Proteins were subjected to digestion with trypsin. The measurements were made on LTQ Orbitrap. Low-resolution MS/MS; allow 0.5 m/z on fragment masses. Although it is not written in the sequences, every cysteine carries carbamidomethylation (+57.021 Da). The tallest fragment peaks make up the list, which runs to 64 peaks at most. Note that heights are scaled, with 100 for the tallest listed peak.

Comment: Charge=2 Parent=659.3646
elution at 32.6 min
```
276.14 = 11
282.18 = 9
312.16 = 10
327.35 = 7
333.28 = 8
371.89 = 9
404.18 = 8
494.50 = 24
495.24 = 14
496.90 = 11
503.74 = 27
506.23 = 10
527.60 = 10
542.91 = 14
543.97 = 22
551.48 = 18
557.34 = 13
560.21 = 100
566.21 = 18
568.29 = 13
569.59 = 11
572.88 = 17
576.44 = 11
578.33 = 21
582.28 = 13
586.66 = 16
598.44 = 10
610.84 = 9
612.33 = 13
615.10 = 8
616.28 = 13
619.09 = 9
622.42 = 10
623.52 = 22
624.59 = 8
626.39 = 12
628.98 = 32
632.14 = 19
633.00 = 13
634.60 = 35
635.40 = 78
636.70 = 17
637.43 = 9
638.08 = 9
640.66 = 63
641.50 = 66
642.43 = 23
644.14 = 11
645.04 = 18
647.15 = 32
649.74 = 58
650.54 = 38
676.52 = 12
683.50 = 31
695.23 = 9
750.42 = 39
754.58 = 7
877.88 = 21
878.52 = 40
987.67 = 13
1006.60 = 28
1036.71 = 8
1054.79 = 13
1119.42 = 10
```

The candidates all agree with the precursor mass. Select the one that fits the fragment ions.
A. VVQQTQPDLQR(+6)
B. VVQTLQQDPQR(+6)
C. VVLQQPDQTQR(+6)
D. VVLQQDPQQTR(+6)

(D)
Count of matched b and y ions: 4 for A, 4 for B, 9 for C and 12 for D.

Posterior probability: 99%
What each peak is:
y2	282.18
y5	635.40
y6	750.42
y7	878.52
y8	1006.60
y9^2	560.21
b3	312.16
b5	568.29
b6	683.50
b9	1036.71
b5-NH3 or y9-H2O^2	551.48